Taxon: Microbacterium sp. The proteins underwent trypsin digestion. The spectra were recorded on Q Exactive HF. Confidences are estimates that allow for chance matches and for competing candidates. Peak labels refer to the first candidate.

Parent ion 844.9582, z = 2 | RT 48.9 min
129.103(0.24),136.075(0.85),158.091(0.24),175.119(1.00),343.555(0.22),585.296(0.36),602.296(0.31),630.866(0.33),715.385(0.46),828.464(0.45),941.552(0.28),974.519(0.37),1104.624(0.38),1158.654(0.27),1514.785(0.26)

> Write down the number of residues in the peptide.
It contains 15 residues.

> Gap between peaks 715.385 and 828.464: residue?
Gap of 113.079 observed, consistent with residue mass 113.084 for leucine or isoleucine (L/I).

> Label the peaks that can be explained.
immonium Y 136.08
y1-NH3+ 158.09
y1+ 175.12
b5+ 585.30
y6+ 602.30
y11++ 630.87
y7+ 715.39
y8+ 828.46
y9+ 941.55
b8+ 974.52
y10+ 1104.62
b10+ 1158.65
b14+ 1514.79

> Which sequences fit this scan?
* LAEDRYLIIANAGNR	99%